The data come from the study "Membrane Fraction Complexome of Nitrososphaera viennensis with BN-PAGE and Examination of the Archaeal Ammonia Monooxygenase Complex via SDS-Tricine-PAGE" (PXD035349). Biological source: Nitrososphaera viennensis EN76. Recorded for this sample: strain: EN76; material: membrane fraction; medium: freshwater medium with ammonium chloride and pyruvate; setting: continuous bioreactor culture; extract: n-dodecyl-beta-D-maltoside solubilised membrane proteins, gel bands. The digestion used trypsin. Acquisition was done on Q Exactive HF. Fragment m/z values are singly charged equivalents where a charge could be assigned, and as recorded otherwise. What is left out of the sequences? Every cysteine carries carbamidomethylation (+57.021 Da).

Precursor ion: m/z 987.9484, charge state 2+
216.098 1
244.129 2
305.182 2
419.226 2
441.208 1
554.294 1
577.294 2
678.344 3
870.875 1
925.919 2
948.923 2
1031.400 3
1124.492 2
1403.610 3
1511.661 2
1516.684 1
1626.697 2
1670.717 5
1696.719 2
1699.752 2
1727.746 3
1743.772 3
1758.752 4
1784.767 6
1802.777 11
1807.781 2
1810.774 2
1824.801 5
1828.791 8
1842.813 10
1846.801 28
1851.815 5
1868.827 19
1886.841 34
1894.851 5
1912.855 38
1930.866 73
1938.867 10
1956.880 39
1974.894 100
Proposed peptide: SGVNTLTTAVGEETGTNTGK with a calcium ion in place of two protons (+37.947 Da) (unlocalised) (prob. 40%)
Neutral mass: 1973.882 Da
Matched peaks:
216.098 1 ?
244.129 2 b3
305.182 2 y3
419.226 2 y4
441.208 1 b5-H2O
554.294 1 b6-H2O
577.294 2 y6
678.344 3 y7
870.875 1 ?
925.919 2 ?
948.923 2 ?
1031.400 3 y10
1124.492 2 ?
1403.610 3 y14
1511.661 2 ?
1516.684 1 y15
1626.697 2 ?
1670.717 5 b17
1696.719 2 ?
1699.752 2 ?
1727.746 3 ?
1743.772 3 ?
1758.752 4 ?
1784.767 6 ?
1802.777 11 ?
1807.781 2 ?
1810.774 2 b19-H2O
1824.801 5 ?
1828.791 8 b19
1842.813 10 ?
1846.801 28 ?
1851.815 5 ?
1868.827 19 ?
1886.841 34 ?
1894.851 5 ?
1912.855 38 ?
1930.866 73 ?
1938.867 10 ?
1956.880 39 ?
1974.894 100 precursor